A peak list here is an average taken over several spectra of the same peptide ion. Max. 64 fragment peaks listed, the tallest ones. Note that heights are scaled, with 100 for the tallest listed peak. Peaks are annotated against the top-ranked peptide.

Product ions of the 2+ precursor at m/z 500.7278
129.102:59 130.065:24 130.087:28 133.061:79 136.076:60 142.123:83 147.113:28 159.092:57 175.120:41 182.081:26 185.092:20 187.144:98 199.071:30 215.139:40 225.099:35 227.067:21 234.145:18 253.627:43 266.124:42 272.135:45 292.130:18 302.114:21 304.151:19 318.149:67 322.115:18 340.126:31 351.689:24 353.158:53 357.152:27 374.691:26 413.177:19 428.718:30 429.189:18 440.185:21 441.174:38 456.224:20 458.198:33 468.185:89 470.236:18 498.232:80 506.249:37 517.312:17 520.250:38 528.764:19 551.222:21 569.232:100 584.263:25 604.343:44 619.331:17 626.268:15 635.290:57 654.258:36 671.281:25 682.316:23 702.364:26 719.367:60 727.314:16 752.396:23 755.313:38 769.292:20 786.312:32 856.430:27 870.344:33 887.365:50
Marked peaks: 133.061 [y1 +N]; 584.263 [y4 +HQW]; 786.312 [y6 +DS]; 887.365 [y7 +T]; 215.139 [b2 +IT]; 682.316 [b6]; 302.114 [y2-NH3]; 429.189 [y3-H2O]; 654.258 [y5-NH3]; 769.292 [y6-NH3]; 870.344 [y7-NH3]; 187.144 [a2]; 322.115 [internal-DSH-H2O]; 340.126 [internal-DSH]; 353.158 [internal-SHQ]; 441.174 [internal-TDSH]; 468.185 [internal-DSHQ]; 159.092 [Imm-W]
Proposed peptides:
1. ITDSHQWN - near certain, 99%
Modified residues: none
Calculated mass: 999.4410 Da

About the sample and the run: Sample origin: Escherichia coli. Fragment ions were generated by HCD.